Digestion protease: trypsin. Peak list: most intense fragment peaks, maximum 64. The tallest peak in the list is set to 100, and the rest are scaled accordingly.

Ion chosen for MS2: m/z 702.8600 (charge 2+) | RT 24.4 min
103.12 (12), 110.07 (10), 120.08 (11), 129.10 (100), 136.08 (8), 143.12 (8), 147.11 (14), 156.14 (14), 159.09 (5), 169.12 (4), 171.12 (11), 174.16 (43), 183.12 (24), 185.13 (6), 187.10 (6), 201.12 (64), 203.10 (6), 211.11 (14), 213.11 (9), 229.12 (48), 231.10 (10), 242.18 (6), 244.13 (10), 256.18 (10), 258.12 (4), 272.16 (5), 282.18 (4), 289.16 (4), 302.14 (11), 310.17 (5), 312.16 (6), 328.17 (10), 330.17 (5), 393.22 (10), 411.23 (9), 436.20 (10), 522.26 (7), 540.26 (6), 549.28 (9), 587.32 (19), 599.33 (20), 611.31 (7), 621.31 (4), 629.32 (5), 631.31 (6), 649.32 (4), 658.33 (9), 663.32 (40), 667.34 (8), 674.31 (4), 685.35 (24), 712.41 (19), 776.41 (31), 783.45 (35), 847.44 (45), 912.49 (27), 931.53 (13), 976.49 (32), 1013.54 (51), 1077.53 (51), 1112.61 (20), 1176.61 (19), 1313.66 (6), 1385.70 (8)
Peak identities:
201.12  a2
229.12  b2
289.16  y2
310.17  b3-H2O
312.16  internal-VTE-H2O
330.17  internal-VTE
411.23  b4-H2O
436.20  y3
540.26  b5-H2O
549.28  y4
599.33  y5-CH4SO
611.31  b6-H2O
629.32  b6
663.32  y5
712.41  y6-CH4SO
776.41  y6
783.45  y7-CH4SO
847.44  y7
912.49  y8-CH4SO
976.49  y8
1013.54  y9-CH4SO
1077.53  y9
1112.61  y10-CH4SO
1176.61  y10
Hits:
1. EVVTEAINIM[+15.9949]NR, 99%
Elemental formula: C58H101N17O21S | Backbone bonds with an ion: 9 of 11 | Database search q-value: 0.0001